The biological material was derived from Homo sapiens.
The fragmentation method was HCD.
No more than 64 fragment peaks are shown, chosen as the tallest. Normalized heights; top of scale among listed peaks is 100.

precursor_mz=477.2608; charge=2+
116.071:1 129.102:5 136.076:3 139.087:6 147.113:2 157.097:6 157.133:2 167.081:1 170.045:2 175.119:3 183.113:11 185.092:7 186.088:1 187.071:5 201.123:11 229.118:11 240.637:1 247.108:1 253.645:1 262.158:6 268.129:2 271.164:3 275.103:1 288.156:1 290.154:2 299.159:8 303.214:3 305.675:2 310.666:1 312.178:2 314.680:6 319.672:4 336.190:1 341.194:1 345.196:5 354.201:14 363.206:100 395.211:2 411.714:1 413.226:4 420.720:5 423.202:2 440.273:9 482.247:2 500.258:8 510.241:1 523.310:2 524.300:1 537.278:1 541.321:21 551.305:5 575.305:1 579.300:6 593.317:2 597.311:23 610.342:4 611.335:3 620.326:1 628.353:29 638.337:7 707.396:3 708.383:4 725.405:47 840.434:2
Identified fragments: y1-H2O at 129.10, y1 at 147.11, internal-PS-CO at 157.10, internal-PS-H2O at 167.08, internal-PS at 185.09, a2 at 201.12, b2 at 229.12, y4-H2O++ at 262.16, y4++ at 271.16, y2 at 303.21, y5-H2O++ at 305.68, y5++ at 314.68, y6-H2O++ at 354.20, y6++ at 363.21, y7-H2O++ at 411.71, y7++ at 420.72, internal-PSTH at 423.20, y3 at 440.27, internal-STHR at 482.25, y4-H2O at 523.31, y4 at 541.32, internal-PSTHR at 579.30, y5-H2O at 610.34, y5 at 628.35, y6-H2O at 707.40, y6-NH3 at 708.38, y6 at 725.41, y7 at 840.43
Hits: {"IDPSTHRK": "confident"}
Precursor mass error: -2.1 ppm
Backbone bonds with an ion: 7 of 7
Taxon: Homo sapiens
Neutral mass: 952.507 Da
Residues whose order the peaks leave open: none